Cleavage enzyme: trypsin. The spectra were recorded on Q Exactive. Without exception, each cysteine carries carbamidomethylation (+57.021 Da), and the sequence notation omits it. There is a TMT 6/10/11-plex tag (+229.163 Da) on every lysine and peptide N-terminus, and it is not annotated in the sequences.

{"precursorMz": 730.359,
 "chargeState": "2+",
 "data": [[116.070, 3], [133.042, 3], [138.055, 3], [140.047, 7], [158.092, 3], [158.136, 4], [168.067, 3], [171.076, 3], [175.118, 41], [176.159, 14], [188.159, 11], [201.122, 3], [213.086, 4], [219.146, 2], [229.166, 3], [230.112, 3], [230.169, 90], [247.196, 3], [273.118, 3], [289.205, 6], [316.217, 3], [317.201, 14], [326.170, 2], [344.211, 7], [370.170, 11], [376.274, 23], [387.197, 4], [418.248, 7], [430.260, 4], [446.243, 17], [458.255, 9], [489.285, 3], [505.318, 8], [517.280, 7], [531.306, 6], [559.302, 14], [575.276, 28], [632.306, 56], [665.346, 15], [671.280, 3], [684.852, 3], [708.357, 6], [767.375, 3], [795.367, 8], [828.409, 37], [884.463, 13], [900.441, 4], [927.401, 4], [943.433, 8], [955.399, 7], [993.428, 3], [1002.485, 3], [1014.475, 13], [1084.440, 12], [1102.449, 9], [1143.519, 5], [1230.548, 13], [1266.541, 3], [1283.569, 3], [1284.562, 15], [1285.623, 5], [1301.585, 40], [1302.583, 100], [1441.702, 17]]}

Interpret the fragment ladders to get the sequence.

The precursor appears at m/z 730.359 with charge 2+; its neutral mass is 1458.703 Da.

y ions, from the C-terminus, starting at water plus a proton (19.018):
y1 376.274: +357.256 = K(+229.16)
y2 505.318: +129.044 = E
y3 665.346: +160.028 = C(+57.02)
y4 828.409: +163.063 = Y
y5 943.433: +115.024 = D
y6 1014.475: +71.042 = A
y7 1143.519: +129.044 = E
Interval from the last y ion to the full peptide (MH+): 316.19 = S with the terminal +229.16

b ladder, read from the N-terminal end, beginning with a proton (1.007):
b1 317.201: +316.194 = S with the terminal +229.16
b2 446.243: +129.042 = E
b3 517.280: +71.037 = A
b4 632.306: +115.026 = D
b5 795.367: +163.061 = Y
b6 955.399: +160.032 = C(+57.02)
b7 1084.440: +129.041 = E
Taking water and the last b ion from MH+ leaves 357.26 = K(+229.16)

Sequence matched: SEADYCEK (theoretical mass 1458.707 Da).

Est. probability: 99%
Fragment annotation: 230.17 -> whole tag, 632.31 -> b4, 828.41 -> y4, 376.27 -> y1, 446.24 -> b2, 665.35 -> y3, 317.20 -> b1, 1014.48 -> y6, 1084.44 -> b7, 795.37 -> b5, 505.32 -> y2, 943.43 -> y5, 517.28 -> b3, 418.25 -> a2, 955.40 -> b6, 289.21 -> a1, 1143.52 -> y7, 927.40 -> a6, 767.38 -> a5, 489.29 -> a3, 133.04 -> Imm-C(cam)